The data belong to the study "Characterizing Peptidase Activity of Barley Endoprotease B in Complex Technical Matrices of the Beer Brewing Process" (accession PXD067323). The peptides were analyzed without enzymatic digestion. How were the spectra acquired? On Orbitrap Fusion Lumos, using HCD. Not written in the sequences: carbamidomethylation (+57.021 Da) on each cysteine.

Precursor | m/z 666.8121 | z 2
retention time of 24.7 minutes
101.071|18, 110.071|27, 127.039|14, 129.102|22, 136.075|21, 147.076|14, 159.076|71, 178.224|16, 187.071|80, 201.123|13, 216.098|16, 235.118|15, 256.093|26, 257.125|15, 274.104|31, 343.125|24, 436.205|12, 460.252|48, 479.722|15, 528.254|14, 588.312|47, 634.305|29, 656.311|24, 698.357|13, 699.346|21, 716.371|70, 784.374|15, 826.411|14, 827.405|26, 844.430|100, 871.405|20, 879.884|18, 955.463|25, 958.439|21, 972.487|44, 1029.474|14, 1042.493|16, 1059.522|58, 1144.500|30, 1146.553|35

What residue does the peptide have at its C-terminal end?
Glycine, i.e. G.

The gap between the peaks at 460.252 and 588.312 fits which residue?
The difference is 128.060, which corresponds to glutamine (Q), residue mass 128.059.

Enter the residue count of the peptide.
Its length is 12 residues.

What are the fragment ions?
m/z 460.252: y4
m/z 588.312: y5
m/z 716.371: y6
m/z 844.430: y7
m/z 972.487: y8
m/z 1059.522: y9
m/z 1146.553: y10
m/z 187.071: b2
m/z 274.104: b3
m/z 1029.474: b9
m/z 1144.500: b10
m/z 698.357: y6-H2O
m/z 699.346: y6-NH3
m/z 826.411: y7-H2O
m/z 827.405: y7-NH3
m/z 955.463: y8-NH3
m/z 1042.493: y9-NH3
m/z 256.093: b3-H2O
m/z 343.125: b4-H2O
m/z 159.076: a2
m/z 216.098: internal SQ
m/z 257.125: internal QQ
m/z 528.254: internal QQRD
m/z 101.071: imm(Q)

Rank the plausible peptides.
{"DASSQQQQRDLG": 0.99}